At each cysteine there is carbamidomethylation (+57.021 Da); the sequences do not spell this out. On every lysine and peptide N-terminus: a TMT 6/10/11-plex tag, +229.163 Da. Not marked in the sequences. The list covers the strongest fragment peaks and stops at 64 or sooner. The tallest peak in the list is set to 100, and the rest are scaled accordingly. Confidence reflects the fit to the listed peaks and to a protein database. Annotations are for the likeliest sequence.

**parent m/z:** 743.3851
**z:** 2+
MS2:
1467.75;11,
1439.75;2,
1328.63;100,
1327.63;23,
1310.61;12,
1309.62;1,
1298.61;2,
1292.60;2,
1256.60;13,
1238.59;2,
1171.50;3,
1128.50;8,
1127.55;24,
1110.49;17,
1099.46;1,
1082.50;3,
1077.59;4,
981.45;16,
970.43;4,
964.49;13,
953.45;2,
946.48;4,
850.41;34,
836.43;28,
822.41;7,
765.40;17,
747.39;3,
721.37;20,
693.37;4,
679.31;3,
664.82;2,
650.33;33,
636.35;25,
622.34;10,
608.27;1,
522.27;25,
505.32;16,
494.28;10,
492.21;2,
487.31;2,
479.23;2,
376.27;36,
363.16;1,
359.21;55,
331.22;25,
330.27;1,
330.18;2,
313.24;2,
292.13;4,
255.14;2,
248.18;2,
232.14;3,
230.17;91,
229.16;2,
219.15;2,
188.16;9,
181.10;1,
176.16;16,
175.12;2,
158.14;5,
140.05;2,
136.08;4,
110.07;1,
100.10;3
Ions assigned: 136.08 imm. Y | 230.17 cleaved tag | 292.13 internal YQ | 331.22 a1+ | 359.21 b1+ | 363.16 internal YQA | 376.27 y1+ | 487.31 y2-H2O+ | 492.21 internal YQAE | 494.28 a2+ | 505.32 y2+ | 522.27 b2+ | 622.34 a3+ | 636.35 y3+ | 650.33 b3+ | 693.37 a4+ | 721.37 b4+ | 747.39 y4-H2O+ | 765.40 y4+ | 822.41 a5+ | 836.43 y5+ | 850.41 b5+ | 946.48 y6-H2O+ | 953.45 a6+ | 964.49 y6+ | 981.45 b6+ | 1082.50 a7+ | 1110.49 b7+ | 1127.55 y7+
Suggested sequence: EYQAEMEK
Confidence: confident, 99%
Chemical formula: C59[13C]8H106N12[15N]2O21S | Calculated monoisotopic mass: 1484.7587 Da | Mass error: -2.0 ppm | Share of listed intensity explained: 68% | Protein match: ATP synthase subunit d, mitochondrial (NEMVEDRAFT_v1g191692, A7SNG9) | Position in protein: 114-121 | Observed mass: 1484.756 Da | Order taken from the database: none

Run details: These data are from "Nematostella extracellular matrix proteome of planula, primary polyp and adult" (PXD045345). Source organism: Nematostella vectensis. Sample details: material: decellularized mesoglea (extracellular matrix). Enzyme used for proteolysis: trypsin. Instrument | Q Exactive.